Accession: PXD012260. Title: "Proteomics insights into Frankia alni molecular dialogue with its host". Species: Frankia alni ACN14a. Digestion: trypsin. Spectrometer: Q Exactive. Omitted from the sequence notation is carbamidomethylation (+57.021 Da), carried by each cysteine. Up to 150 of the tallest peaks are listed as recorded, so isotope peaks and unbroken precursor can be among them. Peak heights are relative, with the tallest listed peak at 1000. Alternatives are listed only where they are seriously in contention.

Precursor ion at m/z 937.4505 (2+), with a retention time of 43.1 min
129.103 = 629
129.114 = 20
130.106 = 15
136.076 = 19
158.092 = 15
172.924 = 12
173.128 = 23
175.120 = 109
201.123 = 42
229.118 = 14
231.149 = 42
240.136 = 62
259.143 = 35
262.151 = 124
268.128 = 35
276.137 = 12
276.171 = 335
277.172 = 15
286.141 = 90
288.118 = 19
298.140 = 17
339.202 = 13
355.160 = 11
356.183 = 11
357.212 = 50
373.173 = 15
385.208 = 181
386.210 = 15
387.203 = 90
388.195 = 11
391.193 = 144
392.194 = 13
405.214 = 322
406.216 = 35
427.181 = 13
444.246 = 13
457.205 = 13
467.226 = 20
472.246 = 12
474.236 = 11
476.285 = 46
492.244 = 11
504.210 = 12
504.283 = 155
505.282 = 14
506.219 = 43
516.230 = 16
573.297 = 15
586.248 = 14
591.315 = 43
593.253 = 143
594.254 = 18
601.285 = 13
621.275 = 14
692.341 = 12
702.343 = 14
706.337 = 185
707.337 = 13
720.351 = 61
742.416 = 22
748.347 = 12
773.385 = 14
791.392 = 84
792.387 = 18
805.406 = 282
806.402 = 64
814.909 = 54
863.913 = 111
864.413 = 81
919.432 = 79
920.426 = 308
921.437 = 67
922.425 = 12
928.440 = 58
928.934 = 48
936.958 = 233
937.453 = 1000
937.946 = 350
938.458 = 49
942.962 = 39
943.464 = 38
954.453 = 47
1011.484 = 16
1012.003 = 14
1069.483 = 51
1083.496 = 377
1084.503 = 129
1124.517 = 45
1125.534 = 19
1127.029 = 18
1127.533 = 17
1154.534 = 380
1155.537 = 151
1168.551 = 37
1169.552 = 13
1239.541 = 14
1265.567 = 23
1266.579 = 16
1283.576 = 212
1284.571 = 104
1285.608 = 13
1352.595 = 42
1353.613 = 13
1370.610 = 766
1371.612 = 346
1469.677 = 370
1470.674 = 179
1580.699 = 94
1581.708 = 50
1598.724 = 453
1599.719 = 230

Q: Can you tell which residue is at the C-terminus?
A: Arginine, symbol R.

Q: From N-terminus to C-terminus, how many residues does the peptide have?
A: A total of 16 residues.

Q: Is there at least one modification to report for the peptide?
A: No, there is none to report.

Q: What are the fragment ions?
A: 1370.610 (y12+), 1598.724 (y14+), 1154.534 (y10+), 1083.496 (y9+), 1469.677 (y13+), 1371.612 (y12+ iso1), 276.171 (b2+), 405.214 (b3+), 920.426 (y8+), 805.406 (y7+), 1599.719 (y14+ iso1), 1283.576 (y11+), 706.337 (y6+), 1470.674 (y13+ iso1), 504.283 (b4+), 1155.537 (y10+ iso1), 391.193 (y3+), 593.253 (y5+), 1084.503 (y9+ iso1), 262.151 (y2+), 863.913 (y15++), 175.120 (y1+), 1284.571 (y11+ iso1), 1580.699 (y14-H2O+), 387.203 (b3-H2O+), 791.392 (b7+), 864.413 (y15++ iso1), 921.437 (y8+ iso1), 806.402 (y7+ iso1), 720.351 (b6+), 928.440 (parent-H2O++), 1069.483 (b9+), 1581.708 (y14-H2O+ iso1), 357.212 (internal-KEV), 928.934 (parent-H2O++ iso1), 954.453 (b8+), 476.285 (a4+), 506.219 (y4+), 591.315 (b5+), 201.123 (internal-LS), 1352.595 (y12-H2O+), 1168.551 (b10+), 406.216 (b3+ iso1), 259.143 (b2-NH3+), 173.128 (internal-LS-CO), 1265.567 (y11-H2O+), 129.114 (R immonium), 136.076 (Y immonium), 288.118 (internal-SEA), 594.254 (y5+ iso1), 1266.579 (y11-H2O+ iso1), 277.172 (b2+ iso1), 158.092 (y1-NH3+), 573.297 (b5-H2O+), 702.343 (b6-H2O+), 229.118 (internal-EV), 773.385 (b7-H2O+), 505.282 (b4+ iso1), 1169.552 (b10+ iso1), 339.202 (internal-KEV-H2O), 707.337 (y6+ iso1), 444.246 (internal-KEVS), 392.194 (y3+ iso1)

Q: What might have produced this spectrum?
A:
  FKEVSEAYDVLSDESR [90%]

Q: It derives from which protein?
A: Chaperone protein DnaJ (dnaJ, Q0RBC2), residues 52 to 67.